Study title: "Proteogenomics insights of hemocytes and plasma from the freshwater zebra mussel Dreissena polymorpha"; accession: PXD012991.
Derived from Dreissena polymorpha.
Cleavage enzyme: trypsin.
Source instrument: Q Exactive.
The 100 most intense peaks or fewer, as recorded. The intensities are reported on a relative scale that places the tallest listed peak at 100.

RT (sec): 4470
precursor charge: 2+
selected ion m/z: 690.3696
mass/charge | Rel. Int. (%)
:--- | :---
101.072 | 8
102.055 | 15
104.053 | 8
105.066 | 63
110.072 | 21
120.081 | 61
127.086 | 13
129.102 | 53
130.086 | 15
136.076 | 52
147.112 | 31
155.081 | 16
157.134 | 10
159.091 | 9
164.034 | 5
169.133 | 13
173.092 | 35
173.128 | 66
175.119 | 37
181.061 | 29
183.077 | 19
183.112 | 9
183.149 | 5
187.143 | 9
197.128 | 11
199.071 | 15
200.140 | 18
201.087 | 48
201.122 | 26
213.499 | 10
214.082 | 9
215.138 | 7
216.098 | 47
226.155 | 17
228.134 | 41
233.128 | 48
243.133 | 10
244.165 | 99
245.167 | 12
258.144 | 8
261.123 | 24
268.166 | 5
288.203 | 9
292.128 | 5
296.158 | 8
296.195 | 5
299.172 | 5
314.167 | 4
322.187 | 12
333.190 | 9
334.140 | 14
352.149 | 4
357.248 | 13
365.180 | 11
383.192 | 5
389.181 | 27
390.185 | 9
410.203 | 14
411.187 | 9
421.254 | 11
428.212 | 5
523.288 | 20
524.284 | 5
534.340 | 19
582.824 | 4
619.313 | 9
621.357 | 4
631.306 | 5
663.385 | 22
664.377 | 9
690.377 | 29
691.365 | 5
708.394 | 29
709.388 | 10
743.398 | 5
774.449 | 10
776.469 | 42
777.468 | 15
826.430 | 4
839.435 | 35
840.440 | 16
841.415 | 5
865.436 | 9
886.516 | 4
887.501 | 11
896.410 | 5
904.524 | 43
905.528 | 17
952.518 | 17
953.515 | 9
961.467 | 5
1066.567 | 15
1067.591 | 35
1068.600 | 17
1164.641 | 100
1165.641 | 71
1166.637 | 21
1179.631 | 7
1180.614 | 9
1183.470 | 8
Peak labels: 147.112 -> y1 +K, 244.165 -> y2 +P, 357.248 -> y3 +L, 621.357 -> y5 +TY, 708.394 -> y6 +S, 839.435 -> y7 +M, 952.518 -> y8 +L, 1066.567 -> y9 +N, 1179.631 -> y10 +L, 201.087 -> b2 +EA, 314.167 -> b3 +L, 428.212 -> b4 +N, 129.102 -> y1-H2O, 130.086 -> y1-NH3, 226.155 -> y2-H2O, 183.077 -> b2-H2O, 296.158 -> b3-H2O, 410.203 -> b4-H2O, 411.187 -> b4-NH3, 523.288 -> b5-H2O, 102.055 -> a1, 173.092 -> a2, 299.172 -> int ALN, 334.140 -> int STY-H2O, 352.149 -> int STY, 104.053 -> imm. M, 136.076 -> imm. Y, 245.167 -> y2 13C, 840.440 -> y7 13C, 953.515 -> y8 13C
ID: EALNLMSTYLPK, 99%
Formula: C62H102N14O19S; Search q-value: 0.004; Observed mass: 1378.725 Da